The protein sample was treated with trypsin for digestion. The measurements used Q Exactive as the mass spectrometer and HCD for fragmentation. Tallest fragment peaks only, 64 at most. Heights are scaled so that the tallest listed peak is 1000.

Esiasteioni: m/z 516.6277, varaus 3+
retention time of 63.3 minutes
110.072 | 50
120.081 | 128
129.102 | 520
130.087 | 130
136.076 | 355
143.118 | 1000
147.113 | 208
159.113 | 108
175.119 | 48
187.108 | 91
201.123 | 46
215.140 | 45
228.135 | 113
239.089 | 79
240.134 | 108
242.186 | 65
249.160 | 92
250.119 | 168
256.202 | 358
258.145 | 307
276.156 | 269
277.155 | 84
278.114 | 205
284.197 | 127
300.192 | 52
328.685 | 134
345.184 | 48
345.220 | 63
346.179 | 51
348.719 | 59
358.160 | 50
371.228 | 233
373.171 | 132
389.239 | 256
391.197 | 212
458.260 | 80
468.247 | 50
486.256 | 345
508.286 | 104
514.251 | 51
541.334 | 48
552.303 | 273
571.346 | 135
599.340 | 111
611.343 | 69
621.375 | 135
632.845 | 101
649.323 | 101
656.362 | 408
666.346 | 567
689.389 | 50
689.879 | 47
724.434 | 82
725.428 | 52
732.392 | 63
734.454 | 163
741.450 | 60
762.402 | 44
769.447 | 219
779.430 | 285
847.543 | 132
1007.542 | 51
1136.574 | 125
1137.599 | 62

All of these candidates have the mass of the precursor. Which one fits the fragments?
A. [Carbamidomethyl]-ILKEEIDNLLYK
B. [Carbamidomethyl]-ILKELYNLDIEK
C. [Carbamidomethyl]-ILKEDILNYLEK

[Carbamidomethyl]-ILKEDILNYLEK, labeled C. Ion matches (b and y): 7 for A, 9 for B and 15 for C.

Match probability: 85%
Fragment annotation:
129.102,y1-H2O
130.087,y1-NH3
136.076,imm Y
143.118,a1
147.113,y1
228.135,internal LN
242.186,internal LK
249.160,internal YL-CO
250.119,internal NY-CO
256.202,a2
258.145,y2-H2O
276.156,y2
277.155,internal YL
278.114,internal NY
284.197,b2
328.685,b5++
358.160,internal EDI
371.228,y3-H2O
373.171,internal KED
389.239,y3
391.197,internal LNY
486.256,internal LKED
541.334,b4
552.303,y4
632.845,y10++
649.323,y5-NH3
656.362,b5
666.346,y5
689.389,y11++
741.450,a6
762.402,y6-NH3
769.447,b6
779.430,y6
1007.542,y8
1136.574,y9